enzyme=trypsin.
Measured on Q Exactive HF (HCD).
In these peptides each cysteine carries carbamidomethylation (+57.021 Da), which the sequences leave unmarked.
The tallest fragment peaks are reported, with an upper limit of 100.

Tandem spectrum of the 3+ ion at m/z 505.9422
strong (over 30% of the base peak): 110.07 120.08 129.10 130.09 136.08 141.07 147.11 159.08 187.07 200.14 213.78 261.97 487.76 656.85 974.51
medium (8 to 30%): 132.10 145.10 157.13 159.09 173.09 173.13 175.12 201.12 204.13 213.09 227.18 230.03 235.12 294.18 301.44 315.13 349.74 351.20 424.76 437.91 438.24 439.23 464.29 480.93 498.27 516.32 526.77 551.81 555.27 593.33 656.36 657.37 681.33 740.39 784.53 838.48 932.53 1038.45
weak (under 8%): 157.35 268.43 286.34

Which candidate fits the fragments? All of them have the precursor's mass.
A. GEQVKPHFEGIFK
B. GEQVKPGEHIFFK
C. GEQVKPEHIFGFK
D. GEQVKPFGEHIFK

Pick A, GEQVKPHFEGIFK.

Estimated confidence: very likely
Peak identities: 110.07 H immonium | 120.08 F immonium | 129.10 y1-H2O | 130.09 y1-NH3 | 147.11 y1 | 159.08 a2 | 187.07 b2 | 204.13 y3++ | 235.12 int PH | 294.18 y2 | 315.13 b3 | 439.23 y7++ | 464.29 y4 | 487.76 y8++ | 551.81 y9++ | 555.27 b10++ | 593.33 y5 | 656.36 y11-H2O++ | 656.85 y11-NH3++ | 681.33 int PHFEGI | 740.39 y6 | 974.51 y8